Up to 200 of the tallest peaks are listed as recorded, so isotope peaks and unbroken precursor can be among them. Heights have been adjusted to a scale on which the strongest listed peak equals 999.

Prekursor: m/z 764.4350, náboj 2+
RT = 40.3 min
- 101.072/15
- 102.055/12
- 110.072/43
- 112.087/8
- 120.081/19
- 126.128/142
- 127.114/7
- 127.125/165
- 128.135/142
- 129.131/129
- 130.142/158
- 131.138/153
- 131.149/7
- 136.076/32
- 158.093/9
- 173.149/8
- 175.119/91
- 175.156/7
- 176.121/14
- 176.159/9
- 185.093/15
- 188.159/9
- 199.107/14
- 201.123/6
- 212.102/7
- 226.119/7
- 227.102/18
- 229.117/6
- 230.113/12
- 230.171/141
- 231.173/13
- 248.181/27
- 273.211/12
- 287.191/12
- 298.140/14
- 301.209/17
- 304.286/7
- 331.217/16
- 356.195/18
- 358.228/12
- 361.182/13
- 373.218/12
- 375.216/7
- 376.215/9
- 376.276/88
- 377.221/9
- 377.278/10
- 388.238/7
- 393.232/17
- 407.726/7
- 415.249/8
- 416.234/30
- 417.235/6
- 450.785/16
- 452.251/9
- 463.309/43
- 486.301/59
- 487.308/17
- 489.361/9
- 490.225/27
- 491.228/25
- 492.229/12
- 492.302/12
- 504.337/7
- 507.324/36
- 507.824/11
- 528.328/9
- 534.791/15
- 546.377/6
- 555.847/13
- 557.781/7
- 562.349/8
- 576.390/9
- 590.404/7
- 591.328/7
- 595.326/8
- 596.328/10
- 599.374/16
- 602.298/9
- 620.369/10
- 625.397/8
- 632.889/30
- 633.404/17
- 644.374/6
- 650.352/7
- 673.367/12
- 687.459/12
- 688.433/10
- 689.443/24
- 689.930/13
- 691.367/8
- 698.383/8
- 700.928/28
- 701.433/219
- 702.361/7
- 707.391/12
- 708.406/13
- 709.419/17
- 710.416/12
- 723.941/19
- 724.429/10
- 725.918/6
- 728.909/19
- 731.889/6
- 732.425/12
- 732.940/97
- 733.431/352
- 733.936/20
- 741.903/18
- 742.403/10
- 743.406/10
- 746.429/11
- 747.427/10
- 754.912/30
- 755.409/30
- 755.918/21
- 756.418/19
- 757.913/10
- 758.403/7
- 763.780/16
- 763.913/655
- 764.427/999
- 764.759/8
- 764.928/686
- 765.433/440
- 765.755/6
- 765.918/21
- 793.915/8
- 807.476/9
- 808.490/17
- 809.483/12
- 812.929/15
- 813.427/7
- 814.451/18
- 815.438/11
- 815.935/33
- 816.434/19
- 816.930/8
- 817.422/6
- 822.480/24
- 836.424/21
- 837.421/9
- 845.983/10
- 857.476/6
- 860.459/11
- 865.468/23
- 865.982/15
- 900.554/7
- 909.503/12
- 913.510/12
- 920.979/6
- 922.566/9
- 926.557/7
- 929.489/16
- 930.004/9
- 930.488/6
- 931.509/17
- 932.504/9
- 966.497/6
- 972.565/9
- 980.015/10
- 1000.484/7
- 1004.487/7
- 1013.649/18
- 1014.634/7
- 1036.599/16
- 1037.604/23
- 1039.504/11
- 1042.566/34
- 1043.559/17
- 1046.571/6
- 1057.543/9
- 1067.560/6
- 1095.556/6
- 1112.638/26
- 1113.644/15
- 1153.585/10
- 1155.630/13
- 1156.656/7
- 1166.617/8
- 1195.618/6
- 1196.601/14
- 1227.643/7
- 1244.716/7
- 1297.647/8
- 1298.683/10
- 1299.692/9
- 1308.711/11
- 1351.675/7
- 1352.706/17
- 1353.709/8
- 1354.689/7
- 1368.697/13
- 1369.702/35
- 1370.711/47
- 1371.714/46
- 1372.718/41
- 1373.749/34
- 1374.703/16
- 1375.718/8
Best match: [+229.1629]-AN[+0.9840]GEVIVEIPTR (moderate)
What each peak is: 175.119 [y1]; 373.218 [y3]; 486.301 [y4]; 926.557 [y8]; 1112.638 [y10]; 1227.643 [y11]; 301.209 [b1]; 416.234 [b2]; 602.298 [b4]; 814.451 [b6]; 913.510 [b7]; 1042.566 [b8]; 1155.630 [b9]; 158.093 [y1-NH3]; 356.195 [y3-NH3]; 809.483 [y7-H2O]; 1037.604 [y9-H2O]; 273.211 [a1]; 388.238 [a2]; 102.055 [imm E]; 112.087 [imm R-NH3]; 230.171 [tag ion]; 126.128 [tag reporter]; 127.125 [tag reporter]; 128.135 [tag reporter]; 129.131 [tag reporter]; 130.142 [tag reporter]; 131.138 [tag reporter]; 131.149 [tag reporter]; 176.121 [y1 isotope]; 231.173 [tag ion isotope]; 417.235 [b2 isotope]; 487.308 [y4 isotope]; 1113.644 [y10 isotope]

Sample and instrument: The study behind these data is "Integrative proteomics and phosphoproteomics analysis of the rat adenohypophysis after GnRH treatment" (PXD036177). The sample analysed here came from Rattus norvegicus. Sample conditions: material: adenohypophysis; multiplexed conditions: negative control and GnRH (gonadorelin) treated. Peptides were produced with trypsin as the protease. Instrument: Q Exactive HF (fragmentation by HCD).